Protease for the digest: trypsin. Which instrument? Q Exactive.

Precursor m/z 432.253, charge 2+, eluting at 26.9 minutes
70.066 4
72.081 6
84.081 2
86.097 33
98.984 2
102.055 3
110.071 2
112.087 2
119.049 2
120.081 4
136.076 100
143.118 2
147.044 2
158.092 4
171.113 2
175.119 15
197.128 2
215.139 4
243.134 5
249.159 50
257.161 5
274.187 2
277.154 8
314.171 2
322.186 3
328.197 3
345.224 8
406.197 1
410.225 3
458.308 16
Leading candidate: YLELAVR, 0.98
Modified residues: none; Formula: C40H66N10O11; Matched intensity: 92%; Bond coverage: 5 of 6; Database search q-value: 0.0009
Annotated peaks: {"175.119": "y1", "274.187": "y2", "345.224": "y3", "458.308": "y4", "277.154": "b2", "406.197": "b3", "158.092": "y1-NH3", "257.161": "y2-NH3", "328.197": "y3-NH3", "249.159": "a2", "143.118": "internal AV-CO", "171.113": "internal AV", "215.139": "internal LE-CO", "243.134": "internal LE", "314.171": "internal ELA", "72.081": "imm V", "86.097": "imm L/I", "102.055": "imm E", "112.087": "imm R-NH3", "136.076": "imm Y"}